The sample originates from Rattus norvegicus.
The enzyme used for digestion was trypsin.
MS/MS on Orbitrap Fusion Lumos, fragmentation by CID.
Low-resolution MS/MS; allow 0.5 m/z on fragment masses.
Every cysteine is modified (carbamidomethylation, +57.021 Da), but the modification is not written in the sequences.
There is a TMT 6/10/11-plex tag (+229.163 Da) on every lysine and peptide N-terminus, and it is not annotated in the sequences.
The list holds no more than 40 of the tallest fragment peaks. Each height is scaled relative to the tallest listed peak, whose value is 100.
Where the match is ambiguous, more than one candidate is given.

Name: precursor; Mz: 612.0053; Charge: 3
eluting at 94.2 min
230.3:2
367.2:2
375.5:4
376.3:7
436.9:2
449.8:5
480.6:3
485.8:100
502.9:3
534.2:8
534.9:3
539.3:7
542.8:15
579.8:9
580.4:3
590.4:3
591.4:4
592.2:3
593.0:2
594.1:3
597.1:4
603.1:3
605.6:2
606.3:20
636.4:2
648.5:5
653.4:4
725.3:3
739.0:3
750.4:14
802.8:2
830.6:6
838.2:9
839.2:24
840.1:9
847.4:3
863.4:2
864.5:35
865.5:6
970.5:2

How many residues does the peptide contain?
11 residues in total.

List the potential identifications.
QRPMIDNPNYK
Estimated confidence: confident

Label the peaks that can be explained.
376.3 y1, 539.3 y2, 653.4 y3, 750.4 y4, 864.5 y5, 739.0 y10²⁺, 970.5 b6, 485.8 b6²⁺, 542.8 b7²⁺, 591.4 b8²⁺, 648.5 b9²⁺, 636.4 y3-NH3, 847.4 y5-NH3, 534.2 b7-NH3²⁺ or b7-H2O²⁺, 606.3 parent-H2O³⁺, 865.5 y5 M+1